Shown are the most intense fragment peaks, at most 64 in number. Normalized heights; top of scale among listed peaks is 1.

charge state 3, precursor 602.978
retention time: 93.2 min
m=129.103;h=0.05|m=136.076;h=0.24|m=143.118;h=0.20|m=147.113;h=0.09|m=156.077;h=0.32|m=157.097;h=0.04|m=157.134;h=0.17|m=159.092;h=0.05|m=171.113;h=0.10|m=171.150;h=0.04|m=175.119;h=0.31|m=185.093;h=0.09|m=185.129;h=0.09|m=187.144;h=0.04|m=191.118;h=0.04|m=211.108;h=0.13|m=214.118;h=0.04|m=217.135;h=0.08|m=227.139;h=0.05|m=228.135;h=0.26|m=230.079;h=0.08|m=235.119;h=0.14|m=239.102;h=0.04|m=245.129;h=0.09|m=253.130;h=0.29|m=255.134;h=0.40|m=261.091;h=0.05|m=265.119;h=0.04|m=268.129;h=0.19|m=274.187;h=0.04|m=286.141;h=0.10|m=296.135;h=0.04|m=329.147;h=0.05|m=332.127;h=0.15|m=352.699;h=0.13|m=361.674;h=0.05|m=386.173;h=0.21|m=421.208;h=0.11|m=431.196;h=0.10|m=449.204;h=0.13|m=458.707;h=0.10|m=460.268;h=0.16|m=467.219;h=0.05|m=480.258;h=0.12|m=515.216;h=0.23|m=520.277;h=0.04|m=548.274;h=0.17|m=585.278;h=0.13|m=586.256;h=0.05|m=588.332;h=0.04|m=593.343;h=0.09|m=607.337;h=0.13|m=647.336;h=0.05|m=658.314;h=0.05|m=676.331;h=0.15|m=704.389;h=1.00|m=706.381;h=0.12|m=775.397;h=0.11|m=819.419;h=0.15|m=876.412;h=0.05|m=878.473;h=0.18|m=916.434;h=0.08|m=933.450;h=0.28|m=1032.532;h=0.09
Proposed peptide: VQPSTYVVNDPFWVR
Probability: 0.99
Calculated mass: 1805.9101 Da | Protein match: Glutathione synthetase (gshB, A1B932) | Protein positions: 106-120 | Organism: Paracoccus denitrificans | Neutral mass: 1805.912 Da | Order taken from the database: V1-Q2, P3-Y6
Peak labels: y1+ (175.12), y2+ (274.19), y3+ (460.27), y4+ (607.34), y5+ (704.39), y5++ (352.70), y6+ (819.42), y7+ (933.45), y8+ (1032.53), b2+ (228.14), b6+ (676.33), b7+ (775.40), y7-NH3+ (916.43), b2-NH3+ (211.11), b6-H2O+ (658.31), internal PST-H2O (268.13), internal PST (286.14), internal VND (329.15), internal PSTY (449.20), internal PSTYV (548.27), immonium Y (136.08), immonium W (159.09)

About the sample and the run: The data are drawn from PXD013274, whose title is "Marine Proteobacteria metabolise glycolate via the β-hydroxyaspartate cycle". Organism of origin: Paracoccus denitrificans PD1222. Sample details: strain: PD1222; material: cells; time: mid-exponential phase; extract: SDS lysate, tryptic peptides (SP3). Digestion enzyme: trypsin. Instrument = Q Exactive.